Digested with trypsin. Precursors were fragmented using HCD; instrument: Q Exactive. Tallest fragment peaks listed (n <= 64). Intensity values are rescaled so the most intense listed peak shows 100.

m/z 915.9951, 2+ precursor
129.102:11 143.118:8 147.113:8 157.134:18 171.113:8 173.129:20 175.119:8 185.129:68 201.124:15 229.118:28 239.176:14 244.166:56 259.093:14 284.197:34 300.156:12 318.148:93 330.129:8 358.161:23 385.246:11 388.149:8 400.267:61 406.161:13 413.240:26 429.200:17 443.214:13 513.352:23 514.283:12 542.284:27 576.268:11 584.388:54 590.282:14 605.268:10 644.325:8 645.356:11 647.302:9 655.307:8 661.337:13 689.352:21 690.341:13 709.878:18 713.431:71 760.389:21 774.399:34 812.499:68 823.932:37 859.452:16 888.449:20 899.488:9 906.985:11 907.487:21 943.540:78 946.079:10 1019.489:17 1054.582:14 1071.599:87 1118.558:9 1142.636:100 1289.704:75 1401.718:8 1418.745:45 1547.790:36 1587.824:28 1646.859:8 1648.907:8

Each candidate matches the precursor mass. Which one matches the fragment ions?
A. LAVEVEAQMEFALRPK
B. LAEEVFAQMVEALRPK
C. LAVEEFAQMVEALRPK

Answer: C
b and y ions matched in the spectrum: 16 for A, 24 for B and 29 for C.

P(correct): 0.99
Assigned peaks:
129.102 → y(1)-18
143.118 → int. AV-28
147.113 → y(1)
157.134 → a(2)
171.113 → int. AV
185.129 → b(2)
201.124 → int. VE-28
229.118 → int. VE
244.166 → y(2)
259.093 → int. EE
284.197 → b(3)
300.156 → int. AVE
358.161 → int. VEE
385.246 → a(4)
388.149 → int. EEF-18
400.267 → y(3)
406.161 → int. EEF
413.240 → b(4)
429.200 → int. AVEE
513.352 → y(4)
542.284 → b(5)
584.388 → y(5)
645.356 → y(11)(2+)
689.352 → b(6)
709.878 → y(12)(2+)
713.431 → y(6)
760.389 → b(7)
774.399 → y(13)(2+)
812.499 → y(7)
823.932 → y(14)(2+)
859.452 → y(15)(2+)
888.449 → b(8)
906.985 → precursor-18(2+)
907.487 → precursor-17(2+)
943.540 → y(8)
1019.489 → b(9)
1054.582 → y(9)-17
1071.599 → y(9)
1118.558 → b(10)
1142.636 → y(10)
1289.704 → y(11)
1401.718 → y(12)-17
1418.745 → y(12)
1547.790 → y(13)
1587.824 → b(14)
1646.859 → y(14)